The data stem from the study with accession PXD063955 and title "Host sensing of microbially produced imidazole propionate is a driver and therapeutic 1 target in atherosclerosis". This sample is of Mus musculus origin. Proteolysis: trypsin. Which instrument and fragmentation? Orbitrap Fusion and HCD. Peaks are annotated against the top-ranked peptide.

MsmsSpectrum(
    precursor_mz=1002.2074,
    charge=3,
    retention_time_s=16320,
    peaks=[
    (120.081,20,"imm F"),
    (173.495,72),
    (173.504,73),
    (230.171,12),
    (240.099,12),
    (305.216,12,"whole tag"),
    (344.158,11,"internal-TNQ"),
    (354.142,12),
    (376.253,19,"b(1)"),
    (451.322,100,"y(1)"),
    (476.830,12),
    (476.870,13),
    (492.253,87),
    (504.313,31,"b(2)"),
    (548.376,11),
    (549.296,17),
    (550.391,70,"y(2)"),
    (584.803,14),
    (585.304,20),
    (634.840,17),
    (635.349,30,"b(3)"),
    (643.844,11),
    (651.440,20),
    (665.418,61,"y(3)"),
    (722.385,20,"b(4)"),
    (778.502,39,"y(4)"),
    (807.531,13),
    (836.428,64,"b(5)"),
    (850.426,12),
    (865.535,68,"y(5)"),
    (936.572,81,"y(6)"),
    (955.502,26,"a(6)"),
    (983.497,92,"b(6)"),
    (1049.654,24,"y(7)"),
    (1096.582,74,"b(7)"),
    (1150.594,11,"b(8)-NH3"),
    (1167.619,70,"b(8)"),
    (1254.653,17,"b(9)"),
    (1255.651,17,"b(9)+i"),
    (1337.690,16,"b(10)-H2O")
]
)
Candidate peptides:
* [TMTpro]-AQMSNFLASTTNQQEIASLDVK[TMTpro] | 0.99
Mods: a TMTpro tag on the N-terminus and a TMTpro tag on K22
Formula: C117[13C]14H216N30[15N]4O43S
Monoisotopic mass: 3003.5832 Da
Matched intensity: 69%
Backbone bonds with an ion: 16 of 21
Taxon: Mus musculus
Measured neutral mass: 3003.600 Da
Order not shown by the fragments: T10-E15